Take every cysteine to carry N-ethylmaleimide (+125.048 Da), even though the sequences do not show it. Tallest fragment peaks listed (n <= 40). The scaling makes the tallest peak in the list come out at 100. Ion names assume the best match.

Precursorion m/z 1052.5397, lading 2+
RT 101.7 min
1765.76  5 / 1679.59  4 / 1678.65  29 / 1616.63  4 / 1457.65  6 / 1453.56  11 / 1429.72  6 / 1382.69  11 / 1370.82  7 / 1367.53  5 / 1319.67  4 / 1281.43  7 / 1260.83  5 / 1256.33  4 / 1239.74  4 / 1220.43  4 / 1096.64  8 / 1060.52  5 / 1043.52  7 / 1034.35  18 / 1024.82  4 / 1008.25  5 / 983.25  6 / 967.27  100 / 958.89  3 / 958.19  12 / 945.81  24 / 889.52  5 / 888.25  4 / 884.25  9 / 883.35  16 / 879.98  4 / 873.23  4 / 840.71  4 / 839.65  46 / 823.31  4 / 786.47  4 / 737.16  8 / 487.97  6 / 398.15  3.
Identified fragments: 737.16: y7 | 884.25: y8 | 983.25: y9 | 1281.43: y12 | 1382.69: y13 | 1453.56: y14 | 1678.65: y17 | 839.65: y17(2+) | 1765.76: y18 | 883.35: y18(2+) | 967.27: y20(2+) | 823.31: b10 | 1008.25: b12 | 1220.43: b14 | 1367.53: b15 | 958.19: y20-18(2+) | 398.15: a5 | 1043.52: precursor-18(2+) | 1679.59: y17 13C
Peptide call: GLPASPGAATGQIVFFADDAAK (prob. 0.99)
Formula: C95H146N24O30
Mass error: +0.6 ppm
Intensity explained: 68%
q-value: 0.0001
Precursor neutral mass: 2103.065 Da
Order not shown by the fragments: G1-L2, P3-A4, P6-A8, G11-Q12, F16-K22

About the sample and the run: Protease: trypsin. The fragmentation method was CID, and the measurements were made on Orbitrap Fusion Lumos. Fragment tolerance: 0.5 m/z.